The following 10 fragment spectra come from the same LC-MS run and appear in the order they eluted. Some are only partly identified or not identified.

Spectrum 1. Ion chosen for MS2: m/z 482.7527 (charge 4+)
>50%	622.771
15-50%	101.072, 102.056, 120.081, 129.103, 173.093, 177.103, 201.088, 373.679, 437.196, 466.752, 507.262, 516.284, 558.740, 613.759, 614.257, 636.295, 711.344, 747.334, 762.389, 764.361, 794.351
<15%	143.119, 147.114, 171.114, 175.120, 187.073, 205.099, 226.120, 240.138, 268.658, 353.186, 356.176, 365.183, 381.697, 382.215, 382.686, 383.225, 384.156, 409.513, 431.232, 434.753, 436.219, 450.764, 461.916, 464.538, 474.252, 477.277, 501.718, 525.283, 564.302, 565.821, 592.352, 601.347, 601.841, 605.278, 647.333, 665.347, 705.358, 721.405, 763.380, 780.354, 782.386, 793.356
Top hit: EKPQEGEVVAVGPGKM(+15.99)EK, probability 0.90
Monoisotopic mass: 1926.9721 Da
Organism: Acididesulfobacillus acetoxydans
Neutral mass: 1926.982 Da
Explained peaks: imm Q 101.072, a1 102.056, y1-H2O 129.103, y1 147.114, b2-H2O 240.138, y6 2+ 353.186, y7 2+ 381.697, y8 2+ 431.232, y9-CH4SO 2+ 434.753, y9 2+ 466.752, y10 2+ 516.284, y11 2+ 565.821, y6 705.358, y7 762.389, b7-H2O 780.354
Looks chimeric with: M(+15.99)RFLTAGESHGPK, charge 3, m/z 482.91; its peaks: y5 525.283, b4 564.302, b5 665.347, y7 711.344, y8 782.386

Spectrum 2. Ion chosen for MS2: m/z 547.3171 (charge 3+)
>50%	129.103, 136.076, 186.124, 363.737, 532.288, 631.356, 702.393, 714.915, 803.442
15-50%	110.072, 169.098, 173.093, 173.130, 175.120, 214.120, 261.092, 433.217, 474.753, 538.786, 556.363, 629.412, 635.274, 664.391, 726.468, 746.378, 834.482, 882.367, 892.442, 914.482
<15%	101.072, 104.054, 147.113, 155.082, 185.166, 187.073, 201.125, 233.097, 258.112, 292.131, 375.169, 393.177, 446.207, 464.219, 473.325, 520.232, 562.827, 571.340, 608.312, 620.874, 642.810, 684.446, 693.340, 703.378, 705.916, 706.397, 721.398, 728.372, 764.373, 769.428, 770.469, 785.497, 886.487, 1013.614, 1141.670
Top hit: YRPIESPAPGVVARK, probability 0.90
Monoisotopic mass: 1638.9206 Da
Organism: Acididesulfobacillus acetoxydans
Neutral mass: 1638.929 Da
Explained peaks: y1-H2O 129.103, imm Y 136.076, y1 147.113, y7 2+ 363.737, y4 473.325, y6 629.412, y7 726.468, b6-H2O 728.372, b6 746.378, a8 886.487, b8 914.482

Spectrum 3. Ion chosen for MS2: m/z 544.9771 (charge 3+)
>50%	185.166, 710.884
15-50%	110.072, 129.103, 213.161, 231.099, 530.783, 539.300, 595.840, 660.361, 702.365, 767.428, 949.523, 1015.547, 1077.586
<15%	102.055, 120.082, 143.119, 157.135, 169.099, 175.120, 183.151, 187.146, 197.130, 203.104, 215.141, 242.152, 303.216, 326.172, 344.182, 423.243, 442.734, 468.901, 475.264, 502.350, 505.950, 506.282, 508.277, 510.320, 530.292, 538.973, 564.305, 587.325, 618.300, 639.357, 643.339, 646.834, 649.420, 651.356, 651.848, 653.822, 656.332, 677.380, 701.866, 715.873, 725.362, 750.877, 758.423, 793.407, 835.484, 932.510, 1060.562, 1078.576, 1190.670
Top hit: unassigned
Neutral mass: 1631.909 Da

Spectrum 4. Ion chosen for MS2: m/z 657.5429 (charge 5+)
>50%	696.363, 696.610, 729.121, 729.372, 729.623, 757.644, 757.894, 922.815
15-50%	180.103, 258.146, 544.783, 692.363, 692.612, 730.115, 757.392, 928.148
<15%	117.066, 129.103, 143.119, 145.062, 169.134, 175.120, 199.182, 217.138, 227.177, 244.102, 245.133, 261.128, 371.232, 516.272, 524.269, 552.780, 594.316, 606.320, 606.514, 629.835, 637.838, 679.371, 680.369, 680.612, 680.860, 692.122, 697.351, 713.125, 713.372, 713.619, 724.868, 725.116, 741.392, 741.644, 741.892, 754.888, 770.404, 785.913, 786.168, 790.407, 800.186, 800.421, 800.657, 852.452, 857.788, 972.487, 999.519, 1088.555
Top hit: SGIIM(+15.99)PDTAKEKPQEGEVVAVGPGKMEKGER, probability 0.90
Monoisotopic mass: 3282.6588 Da
Organism: Acididesulfobacillus acetoxydans
Neutral mass: 3282.678 Da
Explained peaks: a2 117.066, b2 145.062, y1 175.120, b3 258.146, b4 371.232, y9 2+ 516.272, y10 2+ 544.783, y11 2+ 594.316, y12 2+ 629.835, y13 2+ 679.371, y26 3+ 922.815, y10 1088.555

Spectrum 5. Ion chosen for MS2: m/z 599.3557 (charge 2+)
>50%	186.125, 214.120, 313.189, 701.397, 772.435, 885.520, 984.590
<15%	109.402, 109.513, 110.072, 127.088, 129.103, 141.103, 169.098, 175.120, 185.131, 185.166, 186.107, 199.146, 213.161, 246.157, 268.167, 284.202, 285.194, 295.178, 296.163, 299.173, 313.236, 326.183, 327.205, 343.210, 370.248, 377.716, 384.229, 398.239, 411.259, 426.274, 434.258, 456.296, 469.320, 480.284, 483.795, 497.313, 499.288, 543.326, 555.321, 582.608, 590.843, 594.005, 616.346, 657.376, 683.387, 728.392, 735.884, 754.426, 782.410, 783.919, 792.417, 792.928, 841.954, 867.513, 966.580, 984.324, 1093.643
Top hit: NVVLATGSLPAR, probability 0.99
Monoisotopic mass: 1196.6877 Da
Organism: Acididesulfobacillus acetoxydans
Neutral mass: 1196.697 Da
Explained peaks: internal PA-CO 141.103, internal PA 169.098, y1 175.120, internal LA 185.131, internal VL-CO 185.166, a2 186.125, internal VV 199.146, internal VL 213.161, b2 214.120, y2 246.157, a3 285.194, b3-H2O 295.178, b3-NH3 296.163, b3 313.189, y3-NH3 326.183, y3 343.210, y8-H2O 2+ 377.716, b4 426.274, y9-H2O 2+ 434.258, y4 456.296, b5-NH3 480.284, y10-H2O 2+ 483.795, b5 497.313, y5 543.326, p-NH3 2+ 590.843, y7-H2O 683.387, y7 701.397, y8-H2O 754.426, y8 772.435, y9-H2O 867.513, y9 885.520, y10-H2O 966.580, y10 984.590

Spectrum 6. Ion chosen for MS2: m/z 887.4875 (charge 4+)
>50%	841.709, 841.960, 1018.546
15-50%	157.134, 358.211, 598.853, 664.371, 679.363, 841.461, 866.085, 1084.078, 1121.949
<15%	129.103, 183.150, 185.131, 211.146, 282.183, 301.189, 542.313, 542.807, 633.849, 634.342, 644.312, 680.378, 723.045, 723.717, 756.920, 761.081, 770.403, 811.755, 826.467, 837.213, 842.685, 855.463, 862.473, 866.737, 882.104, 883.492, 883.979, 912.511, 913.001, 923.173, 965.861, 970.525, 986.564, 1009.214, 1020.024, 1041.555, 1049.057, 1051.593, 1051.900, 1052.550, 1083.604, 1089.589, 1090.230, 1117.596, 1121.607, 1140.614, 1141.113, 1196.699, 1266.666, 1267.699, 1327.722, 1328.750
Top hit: ALPLEEKTKSGIIMPDTAKEKPQEGEVVAVGPGK, probability 0.90
Monoisotopic mass: 3545.9015 Da
Organism: Acididesulfobacillus acetoxydans
Neutral mass: 3545.921 Da
Explained peaks: y1-H2O 129.103, a2 157.134, b2 185.131, b3 282.183, y3 301.189, y4 358.211, y13 2+ 633.849, y20 3+ 679.363, y21 3+ 723.045, b21 3+ 761.081, y16 2+ 826.467, y32 4+ 841.461, y32 4+ iso1 841.709, y32 4+ iso2 841.960, b16 2+ 862.473, y10 912.511, b17 2+ 913.001, y20 2+ 1018.546, y11 1041.555, y21 2+ 1084.078, y32 3+ 1121.607, y32 3+ iso1 1121.949, y22 2+ 1140.614, b21 2+ 1141.113, y13 1266.666

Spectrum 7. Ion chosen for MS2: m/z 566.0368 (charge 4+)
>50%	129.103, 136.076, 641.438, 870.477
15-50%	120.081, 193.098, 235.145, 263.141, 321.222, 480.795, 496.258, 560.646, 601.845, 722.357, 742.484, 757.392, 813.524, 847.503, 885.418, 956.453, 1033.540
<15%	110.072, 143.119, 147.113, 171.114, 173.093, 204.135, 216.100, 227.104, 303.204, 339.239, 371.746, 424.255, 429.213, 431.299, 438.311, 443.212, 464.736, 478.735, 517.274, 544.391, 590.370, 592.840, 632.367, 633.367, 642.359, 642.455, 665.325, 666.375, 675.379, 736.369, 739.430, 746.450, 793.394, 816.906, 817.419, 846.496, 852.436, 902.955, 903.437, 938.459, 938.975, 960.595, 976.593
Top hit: TGGAVATAFDQIDKAPEERER, probability 0.90
Monoisotopic mass: 2260.1084 Da
Organism: Acididesulfobacillus acetoxydans
Neutral mass: 2260.118 Da
Explained peaks: imm F 120.081, b3 216.100, y13 2+ 816.906, y14 2+ 852.436, y15 2+ 902.955, y16 2+ 938.459
Looks chimeric with: GYKFPEYATPIKVGK, charge 3, m/z 566.65; its peaks: y1 147.113, y2 204.135, y3 303.204, y4 431.299, b4 496.258, y6 641.438, b6 722.357, y7 742.484, y8 813.524, b7 885.418, b8 956.453, y9 976.593

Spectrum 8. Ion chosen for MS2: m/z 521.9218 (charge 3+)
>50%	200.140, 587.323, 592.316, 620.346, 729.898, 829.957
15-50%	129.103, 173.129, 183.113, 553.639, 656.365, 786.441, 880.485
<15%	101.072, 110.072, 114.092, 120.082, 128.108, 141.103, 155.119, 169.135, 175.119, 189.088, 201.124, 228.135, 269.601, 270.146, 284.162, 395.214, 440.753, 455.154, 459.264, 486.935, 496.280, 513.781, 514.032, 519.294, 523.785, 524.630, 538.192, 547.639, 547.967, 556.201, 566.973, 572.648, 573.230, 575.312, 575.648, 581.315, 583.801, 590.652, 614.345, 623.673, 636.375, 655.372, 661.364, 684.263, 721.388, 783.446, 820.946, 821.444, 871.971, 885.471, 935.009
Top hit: HSDDTQPFSALAFK, probability 0.90
Monoisotopic mass: 1562.7365 Da
Organism: Acididesulfobacillus acetoxydans
Neutral mass: 1562.744 Da
Explained peaks: imm Q 101.072, imm H 110.072, imm F 120.082, y1-H2O 129.103, y3 2+ 183.113, b5-H2O 2+ 269.601, y8 2+ 440.753, b4 455.154, b5-H2O 538.192, b5 556.201, y6 636.375, b6 684.263, y7 783.446

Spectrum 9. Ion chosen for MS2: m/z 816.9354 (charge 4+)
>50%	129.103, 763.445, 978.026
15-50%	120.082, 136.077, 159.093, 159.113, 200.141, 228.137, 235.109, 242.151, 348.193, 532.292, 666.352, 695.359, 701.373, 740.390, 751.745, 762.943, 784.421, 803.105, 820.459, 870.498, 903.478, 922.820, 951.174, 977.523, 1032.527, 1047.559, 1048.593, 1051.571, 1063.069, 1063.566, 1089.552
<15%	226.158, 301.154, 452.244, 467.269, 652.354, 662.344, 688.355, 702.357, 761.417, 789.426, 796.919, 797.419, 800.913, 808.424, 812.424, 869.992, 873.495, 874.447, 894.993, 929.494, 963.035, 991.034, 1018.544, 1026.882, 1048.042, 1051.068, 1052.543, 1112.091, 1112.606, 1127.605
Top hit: NLATGRPVEQGEAVGIIAAQSIGEPGTQLTMR, probability 0.60
Neutral mass: 3263.712 Da
Explained peaks: a2 200.141, b2 228.137, y8 2+ 452.244, b13 2+ 662.344, b15 2+ 740.390, y8 903.478, y9 1032.527, y21-NH3 2+ 1063.069, y21-NH3 2+ iso1 1063.566, y10 1089.552

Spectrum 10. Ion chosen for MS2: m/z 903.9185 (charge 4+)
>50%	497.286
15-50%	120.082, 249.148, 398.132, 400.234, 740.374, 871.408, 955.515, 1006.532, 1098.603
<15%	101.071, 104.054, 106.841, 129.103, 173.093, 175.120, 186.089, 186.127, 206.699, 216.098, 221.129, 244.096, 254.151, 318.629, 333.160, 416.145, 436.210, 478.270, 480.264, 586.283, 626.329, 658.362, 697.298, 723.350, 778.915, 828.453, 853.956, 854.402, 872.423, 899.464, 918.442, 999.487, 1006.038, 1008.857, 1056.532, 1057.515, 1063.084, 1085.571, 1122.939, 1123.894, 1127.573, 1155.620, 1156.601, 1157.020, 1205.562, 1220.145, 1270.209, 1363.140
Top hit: EGNDLWNEMKESGVIDKMSM(+15.99)VFGQMNEPPGAR, probability 0.35; alternatively EGNDLWNEM(+15.99)KESGVIDKMSMVFGQMNEPPGAR, probability 0.30; alternatively EGNDLWNEMKESGVIDKM(+15.99)SMVFGQMNEPPGAR, probability 0.25
These differ only in where the modification sits.
Organism: Acididesulfobacillus acetoxydans
Neutral mass: 3611.645 Da
Explained peaks, taking the likeliest candidate: imm Q 101.071, imm M 104.054, imm F 120.082, y1 175.120, internal GQ 186.089, internal NE-CO 216.098, internal NE 244.096, y5 2+ 249.148, internal FGQ 333.160, b4-H2O 398.132, y4 400.234, b4 416.145, y8 2+ 436.210, y5-NH3 480.264, y5 497.286, y6 626.329, b6-H2O 697.298, y7-NH3 723.350, y7 740.374, y8-NH3 854.402, y8 871.408, y9 999.487, b21 2+ 1205.562

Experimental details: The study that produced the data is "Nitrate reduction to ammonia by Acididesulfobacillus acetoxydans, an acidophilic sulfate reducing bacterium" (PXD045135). Taxon: Acididesulfobacillus acetoxydans. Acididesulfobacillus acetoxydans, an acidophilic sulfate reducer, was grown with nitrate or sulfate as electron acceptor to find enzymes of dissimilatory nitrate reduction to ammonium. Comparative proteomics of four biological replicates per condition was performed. Recorded for this sample: strain: DSM 29876; material: cells; medium: anoxic basal medium with glycerol and yeast extract; time: mid-exponential phase; treatment: sulfate as electron acceptor (20 mM sulfate). Proteins were proteolysed with trypsin. The instrument was Orbitrap Exploris 480, and the fragmentation method was HCD.